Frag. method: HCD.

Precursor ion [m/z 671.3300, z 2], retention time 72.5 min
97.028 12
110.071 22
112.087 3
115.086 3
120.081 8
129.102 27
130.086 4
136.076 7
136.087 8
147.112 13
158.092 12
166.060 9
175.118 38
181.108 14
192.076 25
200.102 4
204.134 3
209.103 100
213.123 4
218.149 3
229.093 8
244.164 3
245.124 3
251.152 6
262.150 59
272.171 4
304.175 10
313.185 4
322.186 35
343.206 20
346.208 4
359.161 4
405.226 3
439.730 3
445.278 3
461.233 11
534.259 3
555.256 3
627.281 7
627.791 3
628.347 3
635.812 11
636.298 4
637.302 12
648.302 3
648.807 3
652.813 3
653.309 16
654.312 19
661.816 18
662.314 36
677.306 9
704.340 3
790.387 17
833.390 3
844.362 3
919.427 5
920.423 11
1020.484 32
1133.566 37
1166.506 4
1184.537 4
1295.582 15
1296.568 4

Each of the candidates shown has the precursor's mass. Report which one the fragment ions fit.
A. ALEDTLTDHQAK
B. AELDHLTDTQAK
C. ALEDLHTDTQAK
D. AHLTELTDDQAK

AHLTELTDDQAK, option D. The counts of b and y ions that match are 4 for A, 4 for B, 4 for C and 12 for D.

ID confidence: 0.90
Ion assignments: b2 (209.103); y10 (1133.566); b3 (322.186); y9 (1020.484); y1-18 (129.102); imm. H (110.071); y7 (790.387); a2 (181.108); y1 (147.112); y4 (461.233); y11^2 (635.812); b3-18 (304.175); y6 (677.306); y8 (919.427); y1-17 (130.086); y3 (346.208); int(QA) (200.102); y2 (218.149); b4-18 (405.226); b5-18 (534.259)